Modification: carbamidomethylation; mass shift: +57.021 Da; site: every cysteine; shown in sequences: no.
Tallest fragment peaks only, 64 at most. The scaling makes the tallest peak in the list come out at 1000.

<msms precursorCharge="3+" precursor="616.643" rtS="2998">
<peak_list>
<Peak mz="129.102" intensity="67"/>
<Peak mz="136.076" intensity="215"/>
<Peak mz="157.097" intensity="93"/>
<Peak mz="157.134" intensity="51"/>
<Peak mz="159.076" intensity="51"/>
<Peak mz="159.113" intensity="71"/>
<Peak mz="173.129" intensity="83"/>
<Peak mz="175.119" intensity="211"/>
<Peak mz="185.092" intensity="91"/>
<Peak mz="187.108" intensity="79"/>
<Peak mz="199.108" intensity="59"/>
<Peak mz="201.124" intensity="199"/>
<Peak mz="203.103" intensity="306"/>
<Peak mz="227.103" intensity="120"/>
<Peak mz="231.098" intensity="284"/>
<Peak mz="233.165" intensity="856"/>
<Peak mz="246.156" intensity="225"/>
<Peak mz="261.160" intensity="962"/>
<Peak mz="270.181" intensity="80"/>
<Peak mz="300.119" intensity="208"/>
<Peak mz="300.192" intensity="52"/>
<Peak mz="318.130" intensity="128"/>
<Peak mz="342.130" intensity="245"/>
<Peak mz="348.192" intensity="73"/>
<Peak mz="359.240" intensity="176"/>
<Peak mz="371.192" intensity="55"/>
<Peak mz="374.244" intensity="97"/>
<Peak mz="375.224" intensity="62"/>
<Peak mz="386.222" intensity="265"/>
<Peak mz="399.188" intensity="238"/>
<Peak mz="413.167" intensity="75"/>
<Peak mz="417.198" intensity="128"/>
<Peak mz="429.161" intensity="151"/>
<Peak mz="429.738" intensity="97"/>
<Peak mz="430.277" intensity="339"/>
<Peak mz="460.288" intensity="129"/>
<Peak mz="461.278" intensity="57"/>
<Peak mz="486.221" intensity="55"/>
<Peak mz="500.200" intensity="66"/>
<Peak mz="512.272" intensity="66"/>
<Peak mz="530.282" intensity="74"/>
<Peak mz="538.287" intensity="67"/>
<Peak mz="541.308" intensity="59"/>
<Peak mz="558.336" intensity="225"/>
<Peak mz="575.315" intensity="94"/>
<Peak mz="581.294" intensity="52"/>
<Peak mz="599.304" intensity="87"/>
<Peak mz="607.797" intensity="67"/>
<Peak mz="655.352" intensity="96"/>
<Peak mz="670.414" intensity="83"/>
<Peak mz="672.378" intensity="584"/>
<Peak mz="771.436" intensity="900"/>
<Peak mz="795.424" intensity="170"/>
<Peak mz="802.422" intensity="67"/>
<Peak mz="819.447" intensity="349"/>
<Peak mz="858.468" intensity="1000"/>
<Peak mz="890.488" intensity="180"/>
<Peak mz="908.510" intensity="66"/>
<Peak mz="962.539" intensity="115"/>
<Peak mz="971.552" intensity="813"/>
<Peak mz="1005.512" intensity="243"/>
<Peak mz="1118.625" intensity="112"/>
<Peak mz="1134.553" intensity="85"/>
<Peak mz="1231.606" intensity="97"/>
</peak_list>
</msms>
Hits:
1. TESVISPEDAFNQAIAR 99%
PTMs: none | Molecular formula: C79H126N22O29 | Calculated mass: 1846.9061 Da | Matched intensity: 40% | Cleavages seen: 15 of 16 | Protein: Sll1979 protein (sll1979, P73921) | Protein positions: 2-18 | Residues the ladder does not order: T1-E2
Labelled peaks: 175.12 [y1]; 246.16 [y2]; 359.24 [y3]; 430.28 [y4]; 558.34 [y5]; 672.38 [y6]; 819.45 [y7]; 890.49 [y8]; 1005.51 [y9]; 1134.55 [y10]; 1231.61 [y11]; 231.10 [b2]; 318.13 [b3]; 417.20 [b4]; 530.28 [b5]; 541.31 [y5-NH3]; 655.35 [y6-NH3]; 802.42 [y7-NH3]; 607.80 [y11-NH3^2]; 300.12 [b3-H2O]; 399.19 [b4-H2O]; 512.27 [b5-H2O]; 599.30 [b6-H2O]; 203.10 [a2]; 300.19 [internal SVI]; 342.13 [internal PED]; 413.17 [internal PEDA]; 429.16 [internal SPED]
Probable co-eluting peptide: IFISPVDSVVR, 2+, precursor 616.36. Ions: 261.16 [b2]; 374.24 [b3]; 460.29 [y4]; 461.28 [b4]; 575.32 [y5]; 771.44 [y7]; 858.47 [y8]; 971.55 [y9]; 1118.63 [y10]

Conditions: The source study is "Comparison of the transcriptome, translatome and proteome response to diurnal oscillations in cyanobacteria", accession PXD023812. organism=Synechocystis sp. PCC 6803 substr. GT-I. Sample conditions: strain: PCC 6803 substrain GT-I; material: cells; medium: BG-11; setting: turbidostat photobioreactor, artificial day-night light regime, 7% CO2. Proteolysis was carried out with trypsin. Mass spectrometer: Q Exactive HF. Fragmentation method: HCD.